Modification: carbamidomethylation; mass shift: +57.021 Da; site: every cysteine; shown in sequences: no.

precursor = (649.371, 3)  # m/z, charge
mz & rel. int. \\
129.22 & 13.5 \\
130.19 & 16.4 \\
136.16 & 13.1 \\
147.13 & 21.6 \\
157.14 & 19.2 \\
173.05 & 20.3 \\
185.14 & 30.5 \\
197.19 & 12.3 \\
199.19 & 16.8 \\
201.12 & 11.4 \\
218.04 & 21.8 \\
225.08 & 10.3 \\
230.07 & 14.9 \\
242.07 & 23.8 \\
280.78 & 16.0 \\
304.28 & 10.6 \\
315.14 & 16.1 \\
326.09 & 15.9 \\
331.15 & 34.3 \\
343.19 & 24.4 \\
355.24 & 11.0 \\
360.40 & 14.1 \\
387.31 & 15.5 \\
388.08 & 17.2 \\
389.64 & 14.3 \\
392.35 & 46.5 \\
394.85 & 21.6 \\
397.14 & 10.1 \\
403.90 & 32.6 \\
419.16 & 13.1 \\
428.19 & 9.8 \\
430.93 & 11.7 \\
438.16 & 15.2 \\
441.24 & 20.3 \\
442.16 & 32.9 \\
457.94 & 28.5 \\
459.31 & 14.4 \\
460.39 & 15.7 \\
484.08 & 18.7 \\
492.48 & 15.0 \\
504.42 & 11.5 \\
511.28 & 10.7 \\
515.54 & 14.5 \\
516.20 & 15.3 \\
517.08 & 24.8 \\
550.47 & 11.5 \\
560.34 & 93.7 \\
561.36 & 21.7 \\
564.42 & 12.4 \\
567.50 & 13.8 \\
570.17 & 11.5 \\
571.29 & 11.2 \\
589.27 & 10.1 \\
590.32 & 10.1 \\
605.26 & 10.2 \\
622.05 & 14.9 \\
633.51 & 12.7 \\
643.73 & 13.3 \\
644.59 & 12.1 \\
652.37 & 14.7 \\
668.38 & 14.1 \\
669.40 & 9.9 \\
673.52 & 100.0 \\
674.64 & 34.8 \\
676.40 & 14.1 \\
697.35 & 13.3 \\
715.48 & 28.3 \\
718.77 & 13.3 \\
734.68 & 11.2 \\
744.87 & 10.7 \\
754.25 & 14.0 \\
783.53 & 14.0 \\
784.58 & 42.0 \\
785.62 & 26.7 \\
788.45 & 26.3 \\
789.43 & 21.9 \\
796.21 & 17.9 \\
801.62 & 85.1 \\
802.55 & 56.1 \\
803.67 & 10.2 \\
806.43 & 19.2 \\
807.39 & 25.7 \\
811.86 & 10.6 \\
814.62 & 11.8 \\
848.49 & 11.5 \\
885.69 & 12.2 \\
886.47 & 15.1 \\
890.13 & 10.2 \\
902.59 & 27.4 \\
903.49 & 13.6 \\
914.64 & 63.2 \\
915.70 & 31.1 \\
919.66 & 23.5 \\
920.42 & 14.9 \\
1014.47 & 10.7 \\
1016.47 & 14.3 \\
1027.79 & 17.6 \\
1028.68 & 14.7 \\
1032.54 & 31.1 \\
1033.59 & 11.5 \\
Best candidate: LAEQYNSLLIQITQLAK
P(correct): 0.99
Modifications: none; Elemental formula: C88H148N22O27; Monoisotopic mass: 1945.0884 Da; Matched intensity: 42%; Bonds covered: 13 of 16; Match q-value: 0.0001; Measured neutral mass: 1945.091 Da
Peak identities:
- 136.16: immonium Y
- 147.13: y1
- 157.14: a2
- 185.14: b2
- 218.04: y2
- 331.15: y3
- 403.90: b7++
- 442.16: b4
- 457.94: y8++
- 459.31: y4
- 460.39: b8++
- 517.08: b9++
- 560.34: y5
- 561.36: y5 13C
- 605.26: b5
- 673.52: y6
- 674.64: y6 13C
- 801.62: y7
- 802.55: y7 13C
- 806.43: b7
- 914.64: y8
- 915.70: y8 13C
- 1027.79: y9
- 1032.54: b9
- 1033.59: b9 13C

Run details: The specimen is from Methylorubrum extorquens PA1. The sample: strain: PA1; material: bacterial cells. Digestion of the proteins employed trypsin. Instrument used: Orbitrap Fusion. Fragmentation used: HCD. The fragment scans are low resolution (about ±0.5 m/z).